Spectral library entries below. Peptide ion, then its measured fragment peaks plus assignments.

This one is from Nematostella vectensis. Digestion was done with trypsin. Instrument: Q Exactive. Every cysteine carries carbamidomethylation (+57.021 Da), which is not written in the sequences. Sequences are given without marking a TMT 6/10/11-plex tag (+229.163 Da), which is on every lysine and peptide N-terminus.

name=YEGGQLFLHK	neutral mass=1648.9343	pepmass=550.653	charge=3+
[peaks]
101.071,0.065 "Q immonium";102.055,0.020 "E immonium";110.071,0.403 "H immonium";112.087,0.015;120.080,0.604 "F immonium";
132.078,0.014;136.075,0.031 "Y immonium";156.076,0.040;158.136,0.017;159.091,0.025;
166.060,0.013;175.118,0.083;176.159,0.029;186.087,0.023 "GQ internal";188.159,0.033;
214.639,0.019;223.155,0.020 "LH-CO internal";230.169,0.385 "intact tag";233.164,0.042 "LF-CO internal";234.122,0.018;
251.149,0.030 "LH internal";255.144,0.016;256.668,0.022;261.159,0.021 "LF internal";290.151,0.017;
304.665,0.013;313.242,0.016;330.269,0.017;345.196,0.018;355.207,0.016;
356.205,0.044;365.237,0.014 "a1";375.272,0.015;376.274,0.584 "y1";386.258,0.018;
393.232,0.053 "b1";398.217,0.016 "FLH internal";433.295,0.014;495.322,0.052 "y2-H2O";495.352,0.060;
501.285,0.014;512.330,0.018;513.333,1.000 "y2";522.274,0.076 "b2";579.295,0.064 "b3";
626.416,0.257 "y3";636.316,0.198 "b4";640.320,0.014;653.343,0.144;736.379,0.121 "a5";
737.439,0.014;763.372,0.017;764.374,0.677 "b5";773.484,0.089 "y4";833.465,0.013;
849.463,0.063 "a6";877.457,0.335 "b6";886.565,0.019 "y5";941.521,0.014;942.519,0.062;
996.531,0.038 "a7";1024.525,0.141 "b7";1137.607,0.033 "b8";1491.814,0.014
//
Certainty: near certain

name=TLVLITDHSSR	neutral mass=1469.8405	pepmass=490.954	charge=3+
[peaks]
110.071,0.280 "H immonium";112.087,0.025 "R-NH3 immonium";120.080,0.063;156.076,0.022;158.092,0.024 "y1-NH3";
175.118,0.127 "y1";176.159,0.022;187.143,0.015 "IT-CO internal";199.180,0.044;215.138,0.019 "IT internal";
225.097,0.065 "HS internal";230.169,0.088 "intact tag";253.092,0.052 "DH internal";257.170,0.098;262.150,0.050 "y2";
303.221,0.016 "a1";305.696,0.042;308.672,0.015;331.216,0.143 "b1";332.155,0.016 "y3-NH3";
336.128,0.021 "TDH-H2O internal";349.181,0.199 "y3";354.139,0.036 "TDH internal";376.274,0.097;400.274,0.016;
416.232,0.024;416.305,0.056 "a2";426.208,0.014;441.171,0.023 "TDHS internal";443.294,0.027;
444.300,0.549 "b2";451.203,0.014;468.229,0.091 "y4-H2O";469.213,0.040 "y4-NH3";486.240,0.751 "y4";
513.332,0.050;515.301,0.079;515.373,0.094 "a3";542.361,0.038;543.368,1.000 "b3";
566.229,0.030;583.255,0.039 "y5-H2O";584.239,0.016 "y5-NH3";601.266,0.229 "y5";602.368,0.040;
610.384,0.042;628.456,0.041 "a4";644.332,0.085;655.449,0.029;656.451,0.625 "b4";
658.285,0.027;661.336,0.018;662.368,0.101;666.293,0.018;684.303,0.109 "y6-H2O";
702.313,0.543 "y6";769.534,0.048 "b5";775.450,0.024;797.385,0.032 "y7-H2O";815.396,0.183 "y7";
851.571,0.026;928.480,0.052 "y8";980.613,0.081;985.608,0.026 "b7"
//
Certainty: near certain

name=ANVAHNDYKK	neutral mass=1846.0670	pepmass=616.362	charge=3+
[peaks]
110.071,0.233 "H immonium";158.135,0.329;175.118,0.061;176.159,0.251;188.159,0.108;
230.169,0.907 "intact tag";247.109,0.048;248.180,0.057;273.211,0.134 "a1";301.206,0.188 "b1";
345.196,0.108;361.709,0.041 "b5++";367.135,0.037 "HND internal";376.274,0.261 "y1";415.249,0.271 "b2";
418.732,0.037 "b6++";448.299,0.061;486.322,0.188 "a3";487.303,0.088;497.801,0.032 "y4-NH3++";
514.317,0.278 "b3";515.300,0.576;557.358,0.050 "a4";572.322,0.163;572.360,0.069;
585.353,0.351 "b4";588.353,0.148;598.335,0.102;610.356,0.110 "precursor-H2O+++";694.416,0.064 "a5";
722.410,0.123 "b5";733.532,0.049 "y2";738.468,0.123;794.355,0.031;835.965,0.041;
844.474,0.036;854.493,0.048;896.594,1.000 "y3";951.480,0.387 "b7";967.535,0.034;
968.533,0.081;1011.620,0.134 "y4";1086.549,0.033 "a8";1104.593,0.081;1114.542,0.032 "b8";
1125.663,0.086 "y5";1175.638,0.043;1176.632,0.100;1262.721,0.297 "y6";1333.760,0.234 "y7";
1432.826,0.070 "y8";1460.779,0.046;1471.801,0.073 "b9";1489.812,0.117;1513.790,0.041;
1530.817,0.176;1532.809,0.303;1546.867,0.132 "y9";1617.908,0.191;1654.898,0.038;
1671.916,0.389;1687.993,0.158;1688.941,0.874;1830.040,0.226
//
Certainty: near certain

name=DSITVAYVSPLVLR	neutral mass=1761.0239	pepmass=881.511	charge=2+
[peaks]
110.070,0.164;112.086,0.067 "R-NH3 immonium";120.079,0.229;136.074,0.291 "Y immonium";140.045,0.086;
158.091,0.086 "y1-NH3";175.117,0.657 "y1";176.158,0.186;183.147,0.103 "PL-CO internal";185.090,0.075 "SP internal";
188.157,0.135;211.141,0.170 "PL internal";230.167,1.000 "intact tag";248.178,0.109;271.173,0.066 "y2-NH3";
273.209,0.221;288.199,0.070 "y2";298.172,0.083 "SPL internal";301.240,0.103;310.209,0.077 "PLV internal";
329.234,0.120;342.173,0.070;345.193,0.560 "b1";359.199,0.098;365.165,0.062;
376.271,0.221;404.230,0.117 "a2";432.224,0.367 "b2";458.276,0.073;473.323,0.179;
517.312,0.135 "a3";530.344,0.147;545.307,0.257 "b3";587.315,0.081;597.400,0.067 "y5";
601.380,0.103;628.342,0.075 "b4-H2O";646.354,0.292 "b4";684.431,0.087 "y6";727.411,0.114 "b5-H2O";
745.420,0.208 "b5";783.500,0.095 "y7";816.456,0.430 "b6";867.009,0.080;873.000,0.127 "precursor-NH3++";
944.555,0.080;946.557,0.113 "y8";979.517,0.201 "b7";1017.597,0.192 "y9";1060.473,0.187;
1078.585,0.105 "b8";1116.663,0.103 "y10";1165.621,0.065 "b9";1171.538,0.065;1217.711,0.150 "y11";
1218.715,0.310;1305.649,0.064;1331.793,0.114;1370.710,0.070;1418.841,0.245;
1533.835,0.101;1604.894,0.340;1606.775,0.062;1698.940,0.087
//
Certainty: near certain